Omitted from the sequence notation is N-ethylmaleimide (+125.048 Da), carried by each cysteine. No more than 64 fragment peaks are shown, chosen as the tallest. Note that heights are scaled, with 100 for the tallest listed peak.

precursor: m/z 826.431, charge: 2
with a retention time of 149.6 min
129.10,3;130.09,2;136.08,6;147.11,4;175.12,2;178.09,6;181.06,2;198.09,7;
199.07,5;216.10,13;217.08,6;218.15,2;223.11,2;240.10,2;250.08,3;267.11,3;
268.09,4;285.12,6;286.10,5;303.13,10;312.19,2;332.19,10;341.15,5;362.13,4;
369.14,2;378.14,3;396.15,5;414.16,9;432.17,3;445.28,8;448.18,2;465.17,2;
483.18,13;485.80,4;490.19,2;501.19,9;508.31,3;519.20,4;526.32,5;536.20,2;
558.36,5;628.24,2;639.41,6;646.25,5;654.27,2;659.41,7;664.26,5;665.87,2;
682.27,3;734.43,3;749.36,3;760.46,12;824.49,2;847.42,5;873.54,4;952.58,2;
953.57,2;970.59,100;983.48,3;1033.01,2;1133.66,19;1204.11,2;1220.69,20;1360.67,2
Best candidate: ESSQSYPITTLINAK
Posterior probability: 99%
Cleavages seen: 12 of 14 | From protein: UDP-glucose:glycoprotein glucosyltransferase (Uggt, Q09332) | Position in protein: 23-37 | Species: Drosophila melanogaster | Cleavage: one end was not made by the enzyme | Order not shown by the fragments: E1-S2, S3-Q4
Fragment assignments:
| m/z | ion |
|---|---|
| 129.10 | y1-H2O |
| 130.09 | y1-NH3 |
| 136.08 | Imm-Y |
| 147.11 | y1 |
| 198.09 | int(SQ-H2O) |
| 199.07 | b2-H2O |
| 216.10 | int(SQ) |
| 217.08 | b2 |
| 218.15 | y2 |
| 285.12 | int(SSQ-H2O) |
| 286.10 | b3-H2O |
| 303.13 | int(SSQ) |
| 312.19 | int(PIT) |
| 332.19 | y3 |
| 414.16 | b4-H2O |
| 432.17 | b4 |
| 445.28 | y4 |
| 485.80 | y9++ |
| 501.19 | b5-H2O |
| 519.20 | b5 |
| 526.32 | int(PITTL) |
| 558.36 | y5 |
| 639.41 | int(PITTLI) |
| 654.27 | a6 |
| 659.41 | y6 |
| 664.26 | b6-H2O |
| 665.87 | y12-H2O++ |
| 682.27 | b6 |
| 760.46 | y7 |
| 873.54 | y8 |
| 952.58 | y9-H2O |
| 953.57 | y9-NH3 |
| 970.59 | y9 |
| 1133.66 | y10 |
| 1220.69 | y11 |

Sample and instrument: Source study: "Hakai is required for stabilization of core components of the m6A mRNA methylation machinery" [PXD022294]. The sample analysed here came from Drosophila melanogaster. Sample conditions: strain: S2R+; material: cells; genotype: control knockdown (lacZ dsRNA). Digestion enzyme: trypsin. The peptide ions were fragmented by HCD; the mass spectrometer was Q Exactive Plus.